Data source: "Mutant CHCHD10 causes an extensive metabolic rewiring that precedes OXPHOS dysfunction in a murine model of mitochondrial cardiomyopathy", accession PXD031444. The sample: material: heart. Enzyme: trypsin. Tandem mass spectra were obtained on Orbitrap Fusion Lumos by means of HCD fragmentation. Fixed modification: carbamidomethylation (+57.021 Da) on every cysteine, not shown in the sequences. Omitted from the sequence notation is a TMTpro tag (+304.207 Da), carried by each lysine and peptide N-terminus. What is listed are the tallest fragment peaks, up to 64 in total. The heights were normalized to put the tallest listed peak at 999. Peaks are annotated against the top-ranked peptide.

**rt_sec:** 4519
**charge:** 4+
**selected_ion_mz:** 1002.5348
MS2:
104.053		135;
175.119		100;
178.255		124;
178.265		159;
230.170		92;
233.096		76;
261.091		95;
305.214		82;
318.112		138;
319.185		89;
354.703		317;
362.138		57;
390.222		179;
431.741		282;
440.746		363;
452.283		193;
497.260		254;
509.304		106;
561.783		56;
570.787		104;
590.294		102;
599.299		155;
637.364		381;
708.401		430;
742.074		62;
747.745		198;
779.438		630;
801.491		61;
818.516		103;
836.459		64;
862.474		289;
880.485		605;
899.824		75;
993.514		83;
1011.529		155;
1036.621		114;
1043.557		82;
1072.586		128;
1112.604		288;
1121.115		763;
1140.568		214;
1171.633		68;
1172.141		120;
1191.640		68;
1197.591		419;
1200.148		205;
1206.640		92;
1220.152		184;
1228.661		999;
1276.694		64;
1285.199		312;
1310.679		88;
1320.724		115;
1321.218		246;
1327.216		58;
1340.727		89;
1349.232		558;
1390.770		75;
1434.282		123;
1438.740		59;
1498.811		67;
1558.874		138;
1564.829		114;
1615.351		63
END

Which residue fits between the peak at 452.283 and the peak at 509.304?
The gap comes to 57.021. The residue that fits is glycine (G), residue mass 57.021.

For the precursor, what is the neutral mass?
Neutral mass = 4 × (m/z − 1.00728) = 4006.110 Da.

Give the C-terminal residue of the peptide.
That is arginine (R).

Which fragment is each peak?
104.053 imm(M), 175.119 y1+, 233.096 int(TM), 261.091 int(ME), 305.214 intact tag, 318.112 int(MEG), 362.138 int(TME), 452.283 b1+, 509.304 b2+, 637.364 b3+, 708.401 b4+, 747.745 y18+++, 779.438 b5+, 801.491 y4-NH3+, 818.516 y4+, 862.474 b6-H2O+, 880.485 b6+, 899.824 y24+++, 993.514 b7-H2O+, 1011.529 b7+, 1036.621 y6+, 1072.586 y17++, 1112.604 y18-NH3++, 1121.115 y18++, 1140.568 b8+, 1171.633 y19++, 1172.141 y19++ isotope, 1191.640 y20-NH3++, 1197.591 b9+, 1200.148 y20++, 1220.152 y21-NH3++, 1228.661 y21++, 1276.694 y9-NH3+, 1285.199 y22++, 1310.679 b10+, 1320.724 y23++, 1321.218 y23++ isotope, 1340.727 y24-NH3++, 1349.232 y24++, 1390.770 y10+, 1434.282 y26++, 1438.740 b12+, 1498.811 y27++, 1558.874 y12+

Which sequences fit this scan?
FGQAATMEGIGAIGGTPPAFNRPAPGAEFAPNKR (0.99)

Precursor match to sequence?
Theoretical m/z = 1002.5356, thus error = -0.8 ppm.

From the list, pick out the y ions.
y1, y4, y6, y10, y12, y17, y18, y19, y20, y21, y22, y23, y24, y26 and y27.

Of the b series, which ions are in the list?
b1, b2, b3, b4, b5, b6, b7, b8, b9, b10 and b12.

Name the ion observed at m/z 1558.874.
The peak at m/z 1558.874 belongs to y12+, i.e. the last 12 residues (PAPGAEFAPNKR), charge 1+.